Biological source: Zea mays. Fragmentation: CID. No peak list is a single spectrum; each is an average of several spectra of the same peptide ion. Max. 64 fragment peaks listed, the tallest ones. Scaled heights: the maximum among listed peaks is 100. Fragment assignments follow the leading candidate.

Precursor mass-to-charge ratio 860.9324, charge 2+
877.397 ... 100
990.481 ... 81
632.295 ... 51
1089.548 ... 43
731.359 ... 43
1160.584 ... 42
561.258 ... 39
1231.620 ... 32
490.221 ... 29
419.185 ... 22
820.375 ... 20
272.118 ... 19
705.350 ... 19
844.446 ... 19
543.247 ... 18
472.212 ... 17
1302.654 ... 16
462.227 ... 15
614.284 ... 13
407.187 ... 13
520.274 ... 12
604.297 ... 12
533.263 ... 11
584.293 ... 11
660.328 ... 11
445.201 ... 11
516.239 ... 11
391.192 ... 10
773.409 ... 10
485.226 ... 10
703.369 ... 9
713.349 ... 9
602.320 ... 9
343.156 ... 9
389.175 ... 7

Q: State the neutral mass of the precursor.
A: (m/z − 1.00728) × 2 = 1719.850 Da.

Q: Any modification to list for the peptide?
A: No, none to report.

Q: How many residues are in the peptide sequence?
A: 17 amino acid residues.

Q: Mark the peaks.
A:
407.187: y3
520.274: y4
705.350: y6
820.375: y7
877.397: y8
990.481: y9
1089.548: y10
1160.584: y11
1231.620: y12
1302.654: y13
272.118: b3
419.185: b4
490.221: b5
561.258: b6
632.295: b7
731.359: b8
844.446: b9
389.175: y3-H2O
472.212: b5-H2O
543.247: b6-H2O
614.284: b7-H2O
713.349: b8-H2O
391.192: a4
462.227: a5
533.263: a6
604.297: a7
703.369: a8
445.201: internal ALME

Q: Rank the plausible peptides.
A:
* EAAFAAAVLGDNALMEK (almost certain)

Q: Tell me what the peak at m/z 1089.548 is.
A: m/z 1089.548 is y10: the last 10 residues (VLGDNALMEK), charge 1+.

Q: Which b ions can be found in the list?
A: b3, b4, b5, b6, b7, b8 and b9.

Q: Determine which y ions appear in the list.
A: y3, y4, y6, y7, y8, y9, y10, y11, y12 and y13.